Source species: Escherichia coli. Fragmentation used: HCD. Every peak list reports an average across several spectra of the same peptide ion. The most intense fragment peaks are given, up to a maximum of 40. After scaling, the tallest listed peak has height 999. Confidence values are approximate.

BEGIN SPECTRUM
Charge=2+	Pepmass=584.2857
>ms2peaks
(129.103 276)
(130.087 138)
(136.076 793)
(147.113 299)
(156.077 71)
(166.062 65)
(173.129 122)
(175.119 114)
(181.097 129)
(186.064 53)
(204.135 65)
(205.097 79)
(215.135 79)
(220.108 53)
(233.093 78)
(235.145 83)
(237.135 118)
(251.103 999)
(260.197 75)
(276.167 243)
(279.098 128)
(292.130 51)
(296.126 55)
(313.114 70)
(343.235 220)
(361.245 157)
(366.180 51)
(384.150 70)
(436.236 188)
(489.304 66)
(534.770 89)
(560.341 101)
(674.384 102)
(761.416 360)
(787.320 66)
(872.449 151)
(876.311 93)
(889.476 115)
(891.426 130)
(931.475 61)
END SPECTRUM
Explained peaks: [(129.103, "y1-18"), (130.087, "y1-17"), (136.076, "imm Y"), (147.113, "y1"), (215.135, "internal TI"), (251.103, "a2"), (260.197, "y2"), (279.098, "b2"), (292.130, "internal YQ"), (343.235, "y3-18"), (361.245, "y3"), (436.236, "y8-18^2"), (489.304, "y4"), (560.341, "y5"), (674.384, "y6"), (761.416, "y7"), (872.449, "y8-17"), (889.476, "y8")]
Likeliest peptide: N(+0.98)YQSNAQTIK - near certain, 99%
Mods: deamidation on N1
Cleavages seen: 8 of 9
Order taken from the database: N1-Y2